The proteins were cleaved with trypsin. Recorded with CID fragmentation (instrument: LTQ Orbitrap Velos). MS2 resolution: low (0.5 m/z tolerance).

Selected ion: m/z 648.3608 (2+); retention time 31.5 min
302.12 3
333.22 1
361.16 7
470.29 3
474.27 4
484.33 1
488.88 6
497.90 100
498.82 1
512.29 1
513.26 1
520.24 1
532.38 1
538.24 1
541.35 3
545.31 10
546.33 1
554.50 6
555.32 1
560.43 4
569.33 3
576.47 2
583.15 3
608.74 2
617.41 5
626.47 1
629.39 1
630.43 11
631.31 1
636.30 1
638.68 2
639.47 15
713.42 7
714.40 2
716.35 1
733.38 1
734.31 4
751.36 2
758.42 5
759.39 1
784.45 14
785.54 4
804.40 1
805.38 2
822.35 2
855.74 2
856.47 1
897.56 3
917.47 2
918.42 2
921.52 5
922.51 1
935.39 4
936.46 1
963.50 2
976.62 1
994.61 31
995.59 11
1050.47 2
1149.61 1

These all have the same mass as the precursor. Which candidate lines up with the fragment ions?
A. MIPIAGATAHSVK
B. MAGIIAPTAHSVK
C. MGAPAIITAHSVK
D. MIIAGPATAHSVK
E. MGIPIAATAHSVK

Result: E, MGIPIAATAHSVK.

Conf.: almost certain
Annotation: 470.29: y4 | 541.35: y5 | 713.42: y7 | 784.45: y8 | 897.56: y9 | 994.61: y10 | 497.90: y10 2+ | 554.50: y11 2+ | 302.12: b3 | 488.88: y10-H2O 2+ | 545.31: y11-H2O 2+ | 639.47: prec-H2O 2+ | 714.40: y7 13C | 785.54: y8 13C | 995.59: y10 13C